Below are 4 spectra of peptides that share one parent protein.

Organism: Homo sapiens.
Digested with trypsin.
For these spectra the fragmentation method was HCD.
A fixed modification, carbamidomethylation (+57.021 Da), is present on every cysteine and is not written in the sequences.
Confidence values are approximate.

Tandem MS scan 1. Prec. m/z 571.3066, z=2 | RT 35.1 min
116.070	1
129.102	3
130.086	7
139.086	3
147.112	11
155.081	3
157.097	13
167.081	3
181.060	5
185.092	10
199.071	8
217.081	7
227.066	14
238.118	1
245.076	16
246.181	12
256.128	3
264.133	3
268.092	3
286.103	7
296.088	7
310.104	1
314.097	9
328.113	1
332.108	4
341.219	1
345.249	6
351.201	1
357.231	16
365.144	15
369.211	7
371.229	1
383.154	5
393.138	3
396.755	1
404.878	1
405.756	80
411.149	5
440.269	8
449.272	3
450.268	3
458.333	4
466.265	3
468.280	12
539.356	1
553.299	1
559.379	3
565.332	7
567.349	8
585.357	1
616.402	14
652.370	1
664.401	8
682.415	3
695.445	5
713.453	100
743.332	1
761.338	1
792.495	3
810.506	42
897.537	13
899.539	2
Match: EDSPPGTLVVK
Estimated confidence: very strong
Not ruled out: none found
Fragment annotation: y1-H2O at 129.10 | y1-NH3 at 130.09 | y1 at 147.11 | PG internal at 155.08 | SP-CO internal at 157.10 | SP-H2O internal at 167.08 | SP internal at 185.09 | a2 at 217.08 | b2-H2O at 227.07 | PGT-H2O internal at 238.12 | b2 at 245.08 | y2 at 246.18 | PGT internal at 256.13 | b3-H2O at 314.10 | b3 at 332.11 | y3 at 345.25 | y7++ at 357.23 | PGTL internal at 369.21 | GTLV internal at 371.23 | y8-H2O++ at 396.76 | y8++ at 405.76 | b4-H2O at 411.15 | y9-H2O++ at 440.27 | y9++ at 449.27 | y4 at 458.33 | PPGTL internal at 466.27 | PGTLV internal at 468.28 | y5 at 559.38 | PPGTLV internal at 565.33 | PGTLVV internal at 567.35 | y6 at 616.40 | y7-H2O at 695.45 | y7 at 713.45 | y8-H2O at 792.50 | y8 at 810.51 | y9 at 897.54

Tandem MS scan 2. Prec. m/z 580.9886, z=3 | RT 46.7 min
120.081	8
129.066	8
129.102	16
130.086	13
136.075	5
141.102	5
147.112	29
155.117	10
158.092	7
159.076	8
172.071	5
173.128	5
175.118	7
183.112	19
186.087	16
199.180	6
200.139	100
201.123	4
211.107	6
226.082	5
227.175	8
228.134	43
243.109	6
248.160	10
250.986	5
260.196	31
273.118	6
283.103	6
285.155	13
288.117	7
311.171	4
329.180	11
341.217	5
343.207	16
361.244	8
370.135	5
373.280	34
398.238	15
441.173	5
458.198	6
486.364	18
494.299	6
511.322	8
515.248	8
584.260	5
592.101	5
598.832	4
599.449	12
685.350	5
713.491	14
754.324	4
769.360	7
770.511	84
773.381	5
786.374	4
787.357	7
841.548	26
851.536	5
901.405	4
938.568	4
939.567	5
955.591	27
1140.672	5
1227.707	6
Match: NLTGQSGQNAGNLIILK
Estimated confidence: very strong
Not ruled out: none found
Fragment annotation: AG internal at 129.07 | y1-H2O at 129.10 | y1-NH3 at 130.09 | y1 at 147.11 | GQ-CO internal at 158.09 | TG internal at 159.08 | GN internal at 172.07 | GQ internal at 186.09 | LI-CO internal at 199.18 | a2 at 200.14 | b2-NH3 at 211.11 | LI internal at 227.18 | b2 at 228.13 | QN internal at 243.11 | y2 at 260.20 | GQS internal at 273.12 | GNL internal at 285.16 | b3-H2O at 311.17 | b3 at 329.18 | NLI internal at 341.22 | y3 at 373.28 | GNLI internal at 398.24 | y4 at 486.36 | b6-NH3 at 584.26 | y5 at 599.45 | y6 at 713.49 | y7 at 770.51 | b8 at 786.37 | y8 at 841.55 | y9-NH3 at 938.57 | y9-NH3 isotope at 939.57 | y9 at 955.59 | y11 at 1140.67 | y12 at 1227.71

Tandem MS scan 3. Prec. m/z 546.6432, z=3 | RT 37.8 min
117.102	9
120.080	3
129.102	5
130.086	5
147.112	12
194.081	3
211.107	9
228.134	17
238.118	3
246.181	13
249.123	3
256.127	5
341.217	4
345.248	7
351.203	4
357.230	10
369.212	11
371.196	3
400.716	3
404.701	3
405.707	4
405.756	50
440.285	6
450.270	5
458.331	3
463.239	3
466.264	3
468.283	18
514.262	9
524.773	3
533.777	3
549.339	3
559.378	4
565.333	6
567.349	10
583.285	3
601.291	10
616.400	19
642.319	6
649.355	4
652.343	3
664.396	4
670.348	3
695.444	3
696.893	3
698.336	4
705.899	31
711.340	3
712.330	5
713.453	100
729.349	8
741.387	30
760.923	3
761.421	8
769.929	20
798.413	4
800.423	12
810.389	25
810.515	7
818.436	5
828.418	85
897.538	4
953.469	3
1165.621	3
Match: VQLREDSPPGTLVVK
Estimated confidence: very strong
Not ruled out: none found
Fragment annotation: y1-H2O at 129.10 | y1-NH3 at 130.09 | y1 at 147.11 | b2-NH3 at 211.11 | b2 at 228.13 | PGT-H2O internal at 238.12 | y2 at 246.18 | PGT internal at 256.13 | b3 at 341.22 | y3 at 345.25 | y7++ at 357.23 | PGTL internal at 369.21 | b6++ at 371.20 | b7-H2O++ at 405.71 | y8++ at 405.76 | y4 at 458.33 | b8++ at 463.24 | PPGTL internal at 466.26 | PGTLV internal at 468.28 | LRED internal at 514.26 | y5 at 559.38 | PPGTLV internal at 565.33 | PGTLVV internal at 567.35 | y6 at 616.40 | y12++ at 649.36 | y7-H2O at 695.44 | y13-H2O++ at 696.89 | y13++ at 705.90 | y7 at 713.45 | b6 at 741.39 | y14-H2O++ at 760.92 | y14-NH3++ at 761.42 | y14++ at 769.93 | a7 at 800.42 | b7 at 828.42 | y9 at 897.54

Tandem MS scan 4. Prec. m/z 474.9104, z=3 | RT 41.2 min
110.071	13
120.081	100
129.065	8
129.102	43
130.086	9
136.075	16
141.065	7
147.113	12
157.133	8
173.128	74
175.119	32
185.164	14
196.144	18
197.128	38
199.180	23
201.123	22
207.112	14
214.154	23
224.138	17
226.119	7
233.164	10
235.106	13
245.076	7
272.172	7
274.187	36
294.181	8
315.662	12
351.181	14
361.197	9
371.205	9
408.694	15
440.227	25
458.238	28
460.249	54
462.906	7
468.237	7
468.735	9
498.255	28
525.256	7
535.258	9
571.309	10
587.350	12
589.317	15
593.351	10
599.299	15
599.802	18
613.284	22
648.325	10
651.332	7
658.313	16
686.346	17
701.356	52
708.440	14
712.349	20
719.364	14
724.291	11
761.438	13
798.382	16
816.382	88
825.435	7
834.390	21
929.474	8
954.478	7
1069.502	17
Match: QLFSIDASTGEVR
Estimated confidence: very strong
Not ruled out: none found
Fragment annotation: immonium F at 120.08 | SI-CO internal at 173.13 | y1 at 175.12 | SI internal at 201.12 | FS-CO internal at 207.11 | a2 at 214.15 | b2-H2O at 224.14 | FS internal at 235.11 | y2 at 274.19 | y6-H2O++ at 315.66 | y7-H2O++ at 351.18 | b3-H2O at 371.21 | y8-H2O++ at 408.69 | b4-H2O at 458.24 | y4 at 460.25 | y6 at 648.33 | b6-H2O at 686.35 | y7-H2O at 701.36 | y7 at 719.36 | y8-H2O at 816.38 | y8 at 834.39 | y9-H2O at 929.47

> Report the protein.
Protocadherin alpha-C2 (PCDHAC2, Q9Y5I4).

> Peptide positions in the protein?
VQLREDSPPGTLVVK (264-278), EDSPPGTLVVK (268-278), QLFSIDASTGEVR (306-318), NLTGQSGQNAGNLIILK (831-847).

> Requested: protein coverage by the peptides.
4% (45 of 1007 residues).